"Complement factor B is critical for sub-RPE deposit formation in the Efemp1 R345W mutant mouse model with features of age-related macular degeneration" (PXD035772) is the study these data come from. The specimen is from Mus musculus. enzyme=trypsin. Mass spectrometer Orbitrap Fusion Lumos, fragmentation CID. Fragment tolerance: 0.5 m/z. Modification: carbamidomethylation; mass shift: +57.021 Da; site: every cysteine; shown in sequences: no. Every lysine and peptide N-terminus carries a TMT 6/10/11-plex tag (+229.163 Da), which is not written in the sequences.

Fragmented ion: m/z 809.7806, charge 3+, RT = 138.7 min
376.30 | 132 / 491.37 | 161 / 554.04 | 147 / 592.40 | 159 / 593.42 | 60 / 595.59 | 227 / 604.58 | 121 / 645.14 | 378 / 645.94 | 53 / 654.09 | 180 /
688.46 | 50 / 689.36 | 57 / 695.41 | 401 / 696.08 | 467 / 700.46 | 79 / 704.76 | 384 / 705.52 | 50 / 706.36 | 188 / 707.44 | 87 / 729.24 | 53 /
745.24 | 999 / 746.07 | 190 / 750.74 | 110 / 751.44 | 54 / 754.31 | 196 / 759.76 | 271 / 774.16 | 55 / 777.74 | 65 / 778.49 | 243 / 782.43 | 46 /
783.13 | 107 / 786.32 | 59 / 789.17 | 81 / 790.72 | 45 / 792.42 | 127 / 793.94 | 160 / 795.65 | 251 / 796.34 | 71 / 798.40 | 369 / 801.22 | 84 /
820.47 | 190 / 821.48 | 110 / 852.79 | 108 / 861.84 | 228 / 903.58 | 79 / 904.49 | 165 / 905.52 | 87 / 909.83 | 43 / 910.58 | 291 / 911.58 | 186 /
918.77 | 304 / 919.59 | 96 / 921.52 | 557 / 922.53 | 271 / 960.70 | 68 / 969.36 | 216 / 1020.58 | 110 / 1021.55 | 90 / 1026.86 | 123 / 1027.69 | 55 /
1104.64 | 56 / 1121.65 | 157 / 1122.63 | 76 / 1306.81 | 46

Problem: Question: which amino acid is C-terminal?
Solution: That is lysine (K).

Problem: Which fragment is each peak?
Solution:
- b12-H2O++, 745.24
- y6, 921.52
- b11-H2O++, 695.41
- b11++, 704.76
- b10-H2O++, 645.14
- b15++, 918.77
- b6, 910.58
- y12++, 759.76
- y6 isotope, 922.53
- b13-H2O++, 795.65
- b14++, 861.84
- b9-H2O++, 595.59
- b16++, 969.36
- b12++, 754.31
- y5, 820.47
- y4, 706.36
- b6 isotope, 911.58
- b10++, 654.09
- y6-NH3, 904.49
- y2, 491.37
- y3, 592.40
- y8, 1121.65
- b8++, 554.04
- y1, 376.30
- b17++, 1026.86
- b9++, 604.58
- y7, 1020.58
- y5 isotope, 821.48
- y7 isotope, 1021.55
- y6-NH3 isotope, 905.52
- y4 isotope, 707.44
- y6-H2O, 903.58
- b4, 700.46
- y8 isotope, 1122.63
- y3 isotope, 593.42
- y4-NH3, 689.36
- y8-NH3, 1104.64
- y4-H2O, 688.46
- b10, 1306.81

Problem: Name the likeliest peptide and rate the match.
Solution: FHGEPIPVTVTVTNNTDK
Probability correct: 0.99
Runners-up: none in contention

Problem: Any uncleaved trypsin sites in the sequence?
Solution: There are none.

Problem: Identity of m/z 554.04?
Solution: It is b8++ at m/z 554.04: the first 8 residues (FHGEPIPV), charge 2+.

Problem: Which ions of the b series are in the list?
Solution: b4, b6, b8, b9, b10, b11, b12, b14, b15, b16 and b17.